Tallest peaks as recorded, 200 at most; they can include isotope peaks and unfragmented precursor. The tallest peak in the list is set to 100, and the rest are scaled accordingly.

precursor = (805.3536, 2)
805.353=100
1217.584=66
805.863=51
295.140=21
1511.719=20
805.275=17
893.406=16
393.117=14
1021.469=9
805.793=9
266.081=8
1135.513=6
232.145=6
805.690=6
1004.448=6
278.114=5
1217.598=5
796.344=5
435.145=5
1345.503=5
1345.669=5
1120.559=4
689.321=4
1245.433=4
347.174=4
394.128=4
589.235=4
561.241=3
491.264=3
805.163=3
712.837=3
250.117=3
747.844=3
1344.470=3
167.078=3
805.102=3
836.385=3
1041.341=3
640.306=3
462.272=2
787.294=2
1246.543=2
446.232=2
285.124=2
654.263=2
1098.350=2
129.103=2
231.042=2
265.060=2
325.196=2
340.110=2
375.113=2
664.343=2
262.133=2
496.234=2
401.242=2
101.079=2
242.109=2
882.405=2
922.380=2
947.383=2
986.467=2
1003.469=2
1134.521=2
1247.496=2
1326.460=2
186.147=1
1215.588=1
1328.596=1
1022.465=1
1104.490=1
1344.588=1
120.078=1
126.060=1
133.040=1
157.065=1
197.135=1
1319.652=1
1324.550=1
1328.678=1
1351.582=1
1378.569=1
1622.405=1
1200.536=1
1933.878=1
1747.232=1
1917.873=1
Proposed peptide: S[+79.9663]PQPVQGFQDVDGR
Chance of being right: 0.99
Chemical formula: C65H101N20O26P | Calculated mass: 1608.6934 Da | Share of listed intensity explained: 53% | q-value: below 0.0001 | Residues the ladder does not order: S1-P2, Q9-D10, V11-D12, G13-R14
Peaks accounted for:
805.35  precursor²⁺
1217.58  y11
295.14  b3-H3PO4
893.41  y8
393.12  b3
1021.47  y9
1004.45  y9-NH3
796.34  precursor-H2O²⁺
1345.67  y12
1120.56  y10
689.32  y6
589.24  b5
561.24  a5
491.26  b5-H3PO4
712.84  y13-H2O²⁺
836.39  y7
446.23  y4
265.06  b2
375.11  b3-H2O
1003.47  y9-H2O
1022.47  y9 isotope
120.08  imm. F
1378.57  b12

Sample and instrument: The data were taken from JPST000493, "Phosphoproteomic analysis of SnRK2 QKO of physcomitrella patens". The sample: organism: Physcomitrella patens. The digest was prepared with trypsin. The measurements were made on TripleTOF 5600.